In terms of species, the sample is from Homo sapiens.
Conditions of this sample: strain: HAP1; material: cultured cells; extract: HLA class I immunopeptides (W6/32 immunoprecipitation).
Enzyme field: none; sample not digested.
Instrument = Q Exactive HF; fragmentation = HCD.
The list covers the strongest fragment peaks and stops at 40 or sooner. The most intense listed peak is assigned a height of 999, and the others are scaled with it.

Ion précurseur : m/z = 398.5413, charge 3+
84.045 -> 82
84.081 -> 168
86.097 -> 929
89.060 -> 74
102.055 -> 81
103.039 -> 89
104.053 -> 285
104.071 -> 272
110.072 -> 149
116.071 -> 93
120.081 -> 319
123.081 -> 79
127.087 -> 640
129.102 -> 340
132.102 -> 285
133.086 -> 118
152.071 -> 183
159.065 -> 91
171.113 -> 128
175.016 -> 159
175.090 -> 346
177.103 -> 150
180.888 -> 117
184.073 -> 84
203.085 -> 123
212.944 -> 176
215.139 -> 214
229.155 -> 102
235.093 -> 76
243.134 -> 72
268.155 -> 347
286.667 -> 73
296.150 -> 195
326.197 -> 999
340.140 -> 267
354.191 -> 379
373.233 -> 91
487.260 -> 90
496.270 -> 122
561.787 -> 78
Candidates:
  AMMDKRISEL (highly likely, 90%)
Chemical formula: C49H88N14O16S2
Calculated mass: 1192.5944 Da
Mass error: +6.4 ppm
Matched intensity: 32%
Backbone bonds with an ion: 4 of 9
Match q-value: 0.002
Protein: Apoptosis-stimulating of p53 protein 1 (PPP1R13B, Q96KQ4)
Location: 304-313
Organism: Homo sapiens
Measured neutral mass: 1192.602 Da
Assignments: y1 +L at 132.102, y6++ at 373.233, y8++ +MD at 496.270, y9++ +M at 561.787, b2 +AM at 203.085, y2-H2O at 243.134, y8-H2O++ at 487.260, a2 at 175.090, imm E-H2O at 84.045, imm K-NH3 at 84.081, imm L/I at 86.097, imm E at 102.055, imm M at 104.053